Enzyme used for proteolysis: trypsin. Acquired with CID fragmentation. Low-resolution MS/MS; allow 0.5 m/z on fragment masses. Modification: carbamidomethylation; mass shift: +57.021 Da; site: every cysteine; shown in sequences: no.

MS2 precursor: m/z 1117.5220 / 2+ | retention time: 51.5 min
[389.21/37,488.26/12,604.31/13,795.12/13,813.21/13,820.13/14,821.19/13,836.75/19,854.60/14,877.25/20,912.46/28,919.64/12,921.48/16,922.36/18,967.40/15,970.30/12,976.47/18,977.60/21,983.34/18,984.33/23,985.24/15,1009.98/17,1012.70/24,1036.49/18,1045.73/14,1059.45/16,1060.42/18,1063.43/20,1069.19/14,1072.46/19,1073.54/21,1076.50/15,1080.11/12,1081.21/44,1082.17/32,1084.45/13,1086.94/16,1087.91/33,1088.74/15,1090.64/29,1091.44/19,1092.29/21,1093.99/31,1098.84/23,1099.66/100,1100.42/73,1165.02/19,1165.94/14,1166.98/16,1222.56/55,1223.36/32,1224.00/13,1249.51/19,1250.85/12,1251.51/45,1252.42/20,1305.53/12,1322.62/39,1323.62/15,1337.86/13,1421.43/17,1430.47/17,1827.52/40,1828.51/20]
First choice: (pyro)-QVANSTNDVAGDGTTCATVLTR [high]
Mass error: +0.6 ppm | Cleavages seen: 7 of 21 | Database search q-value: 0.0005 | Neutral mass: 2233.029 Da
Peak identities:
[389.21/37 = y(3),488.26/12 = y(4),604.31/13 = unknown,795.12/13 = b(8)-H2O,813.21/13 = b(8),820.13/14 = unknown,821.19/13 = unknown,836.75/19 = unknown,854.60/14 = unknown,877.25/20 = unknown,912.46/28 = b(9),919.64/12 = unknown,921.48/16 = y(8),922.36/18 = unknown,967.40/15 = unknown,970.30/12 = unknown,976.47/18 = unknown,977.60/21 = unknown,983.34/18 = b(10),984.33/23 = unknown,985.24/15 = unknown,1009.98/17 = unknown,1012.70/24 = y(20)²⁺,1036.49/18 = unknown,1045.73/14 = unknown,1059.45/16 = unknown,1060.42/18 = unknown,1063.43/20 = unknown,1069.19/14 = unknown,1072.46/19 = unknown,1073.54/21 = unknown,1076.50/15 = unknown,1080.11/12 = unknown,1081.21/44 = unknown,1082.17/32 = unknown,1084.45/13 = unknown,1086.94/16 = unknown,1087.91/33 = unknown,1088.74/15 = unknown,1090.64/29 = unknown,1091.44/19 = unknown,1092.29/21 = unknown,1093.99/31 = unknown,1098.84/23 = unknown,1099.66/100 = unknown,1100.42/73 = unknown,1165.02/19 = unknown,1165.94/14 = unknown,1166.98/16 = unknown,1222.56/55 = unknown,1223.36/32 = unknown,1224.00/13 = unknown,1249.51/19 = unknown,1250.85/12 = unknown,1251.51/45 = y(12),1252.42/20 = y(12) isotope,1305.53/12 = y(13)-NH3,1322.62/39 = y(13),1323.62/15 = y(13) isotope,1337.86/13 = unknown,1421.43/17 = unknown,1430.47/17 = unknown,1827.52/40 = unknown,1828.51/20 = unknown]